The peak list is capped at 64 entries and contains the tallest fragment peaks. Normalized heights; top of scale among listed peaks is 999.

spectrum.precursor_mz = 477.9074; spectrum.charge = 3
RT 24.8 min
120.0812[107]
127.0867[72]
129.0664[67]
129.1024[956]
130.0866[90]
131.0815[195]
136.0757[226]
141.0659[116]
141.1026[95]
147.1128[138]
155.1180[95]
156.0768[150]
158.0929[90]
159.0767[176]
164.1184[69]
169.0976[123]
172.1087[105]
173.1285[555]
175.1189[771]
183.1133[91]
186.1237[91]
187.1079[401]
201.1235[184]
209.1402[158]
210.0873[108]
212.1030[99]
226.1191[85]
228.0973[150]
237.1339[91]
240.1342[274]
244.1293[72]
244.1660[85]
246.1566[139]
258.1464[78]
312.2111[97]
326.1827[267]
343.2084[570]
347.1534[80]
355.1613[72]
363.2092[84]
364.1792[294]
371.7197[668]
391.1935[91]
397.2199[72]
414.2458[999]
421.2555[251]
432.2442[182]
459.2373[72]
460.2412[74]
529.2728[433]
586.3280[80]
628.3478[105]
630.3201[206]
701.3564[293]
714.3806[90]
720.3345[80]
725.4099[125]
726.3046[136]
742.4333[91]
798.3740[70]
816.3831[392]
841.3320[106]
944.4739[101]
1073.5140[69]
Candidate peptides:
1. GTSIEKDATDAPAR - 0.99
Monoisotopic mass: 1430.7001 Da
Mass error: +0.2 ppm
Backbone bonds with an ion: 11 of 13
Source protein: Riboflavin transporter MCH5 (ALT_1517, A0AAN4PDU8)
Location: 232-245
Precursor neutral mass: 1430.700 Da
Matched peaks: a2 (131.0815), b2-H2O (141.0659), internal AP-CO (141.1026), y1-NH3 (158.0929), b2 (159.0767), internal AP (169.0976), y3²⁺ (172.1087), internal SI-CO (173.1285), y1 (175.1189), internal SI-H2O (183.1133), internal SI (201.1235), b3-H2O (228.0973), internal APA (240.1342), internal KD (244.1293), y2 (246.1566), internal EK (258.1464), y3-NH3 (326.1827), y3 (343.2084), internal DAPA (355.1613), y4-NH3 (397.2199), y4 (414.2458), y5 (529.2728), y6 (630.3201), y7 (701.3564), y8-H2O (798.3740), y8 (816.3831), y9 (944.4739), y10 (1073.5140)

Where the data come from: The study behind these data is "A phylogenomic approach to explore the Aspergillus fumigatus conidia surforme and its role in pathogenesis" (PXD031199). Conditions of this sample: material: conidial surface peptides (trypsin shaving); medium: potato dextrose agar. Proteolysis: trypsin. The measurements were made on Q Exactive HF.